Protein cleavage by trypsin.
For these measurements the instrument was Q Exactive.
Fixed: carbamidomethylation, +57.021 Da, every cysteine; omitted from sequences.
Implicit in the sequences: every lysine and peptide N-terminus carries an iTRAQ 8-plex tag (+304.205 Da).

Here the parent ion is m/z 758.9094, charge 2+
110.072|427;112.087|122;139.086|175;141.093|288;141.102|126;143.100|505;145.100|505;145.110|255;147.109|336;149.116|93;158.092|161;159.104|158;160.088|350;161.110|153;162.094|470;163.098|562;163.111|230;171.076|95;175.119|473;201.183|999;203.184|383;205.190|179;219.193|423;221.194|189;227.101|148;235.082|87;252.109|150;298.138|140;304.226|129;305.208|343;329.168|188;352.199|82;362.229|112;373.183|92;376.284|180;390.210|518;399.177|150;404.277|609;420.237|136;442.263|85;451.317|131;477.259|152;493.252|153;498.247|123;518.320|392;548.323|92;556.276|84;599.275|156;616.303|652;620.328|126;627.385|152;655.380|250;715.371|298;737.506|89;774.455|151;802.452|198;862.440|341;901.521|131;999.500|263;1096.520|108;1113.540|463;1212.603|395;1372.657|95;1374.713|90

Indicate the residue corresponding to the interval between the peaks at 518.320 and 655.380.
With a residue mass of 137.059, histidine (H) matches the gap of 137.060.

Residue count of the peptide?
It has 11 residues.

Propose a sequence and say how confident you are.
1) VNHFVPEAGSR (0.99)

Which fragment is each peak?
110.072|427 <Imm-H>;112.087|122 <Imm-R-NH3>;139.086|175 <unknown>;141.093|288 <unknown>;141.102|126 <unknown>;143.100|505 <unknown>;145.100|505 <unknown>;145.110|255 <unknown>;147.109|336 <unknown>;149.116|93 <unknown>;158.092|161 <y1-NH3>;159.104|158 <unknown>;160.088|350 <unknown>;161.110|153 <unknown>;162.094|470 <unknown>;163.098|562 <unknown>;163.111|230 <unknown>;171.076|95 <unknown>;175.119|473 <y1>;201.183|999 <unknown>;203.184|383 <unknown>;205.190|179 <unknown>;219.193|423 <unknown>;221.194|189 <unknown>;227.101|148 <unknown>;235.082|87 <unknown>;252.109|150 <unknown>;298.138|140 <int(PEA)>;304.226|129 <unknown>;305.208|343 <unknown>;329.168|188 <unknown>;352.199|82 <unknown>;362.229|112 <unknown>;373.183|92 <y4-NH3>;376.284|180 <a1>;390.210|518 <y4>;399.177|150 <int(NHF)>;404.277|609 <b1>;420.237|136 <unknown>;442.263|85 <b5-H2O 2+>;451.317|131 <unknown>;477.259|152 <unknown>;493.252|153 <unknown>;498.247|123 <int(NHFV)>;518.320|392 <b2>;548.323|92 <unknown>;556.276|84 <unknown>;599.275|156 <y6-NH3>;616.303|652 <y6>;620.328|126 <unknown>;627.385|152 <a3>;655.380|250 <b3>;715.371|298 <y7>;737.506|89 <unknown>;774.455|151 <a4>;802.452|198 <b4>;862.440|341 <y8>;901.521|131 <b5>;999.500|263 <y9>;1096.520|108 <y10-NH3>;1113.540|463 <y10>;1212.603|395 <unknown>;1372.657|95 <unknown>;1374.713|90 <unknown>

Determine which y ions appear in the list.
y1, y4, y6, y7, y8, y9 and y10.